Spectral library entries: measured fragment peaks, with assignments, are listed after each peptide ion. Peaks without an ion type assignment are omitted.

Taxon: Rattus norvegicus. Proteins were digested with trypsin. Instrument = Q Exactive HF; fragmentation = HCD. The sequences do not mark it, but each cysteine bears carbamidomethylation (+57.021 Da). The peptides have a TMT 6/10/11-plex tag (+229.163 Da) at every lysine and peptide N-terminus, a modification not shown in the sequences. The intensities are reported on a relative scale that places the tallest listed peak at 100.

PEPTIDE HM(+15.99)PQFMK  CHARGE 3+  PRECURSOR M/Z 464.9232
101.071 : 9 [imm(Q)]
110.072 : 66 [imm(H)]
120.081 : 21 [imm(F)]
184.119 : 7 [b1++]
198.123 : 8 [internal PQ-CO]
226.119 : 22 [internal PQ]
230.171 : 80 [intact tag]
257.637 : 36 [b2++]
339.236 : 12 [a1]
367.230 : 80 [b1]
370.193 : 20 [b4++]
376.276 : 100 [y1]
431.741 : 11 [y5-NH3++]
443.591 : 12 [p-CH4SO+++]
450.268 : 38 [b2-CH4SO]
507.317 : 60 [y2]
514.265 : 51 [b2]
654.386 : 81 [y3]
765.421 : 25 [y4-NH3]
782.445 : 8 [y4]
ID confidence: secure